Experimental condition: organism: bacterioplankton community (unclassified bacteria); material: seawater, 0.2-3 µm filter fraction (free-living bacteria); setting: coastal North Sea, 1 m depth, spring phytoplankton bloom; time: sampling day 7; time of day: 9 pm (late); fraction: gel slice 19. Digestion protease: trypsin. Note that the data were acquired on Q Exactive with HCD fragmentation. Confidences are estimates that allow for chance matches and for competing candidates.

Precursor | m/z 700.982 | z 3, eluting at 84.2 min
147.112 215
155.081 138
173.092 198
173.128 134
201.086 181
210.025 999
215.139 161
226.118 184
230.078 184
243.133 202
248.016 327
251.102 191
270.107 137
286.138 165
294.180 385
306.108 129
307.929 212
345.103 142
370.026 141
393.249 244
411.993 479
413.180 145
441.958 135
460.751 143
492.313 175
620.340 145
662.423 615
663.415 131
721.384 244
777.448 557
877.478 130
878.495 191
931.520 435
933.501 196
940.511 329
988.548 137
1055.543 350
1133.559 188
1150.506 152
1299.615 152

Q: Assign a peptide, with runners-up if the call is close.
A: ATANSNENDEDYDGLVVFK - almost certain, 99%

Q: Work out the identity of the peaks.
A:
| m/z | ion |
|---|---|
| 147.112 | y1 |
| 294.180 | y2 |
| 393.249 | y3 |
| 492.313 | y4 |
| 662.423 | y6 |
| 777.448 | y7 |
| 940.511 | y8 |
| 1055.543 | y9 |
| 1299.615 | y11 |
| 173.092 | b2 |
| 155.081 | b2-H2O |
| 226.118 | b3-H2O |
| 286.138 | internal-DGL |

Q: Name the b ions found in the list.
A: b2.

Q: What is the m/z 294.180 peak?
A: The ion observed at m/z 294.180 is y2. It represents the last 2 residues (FK), charge 1+.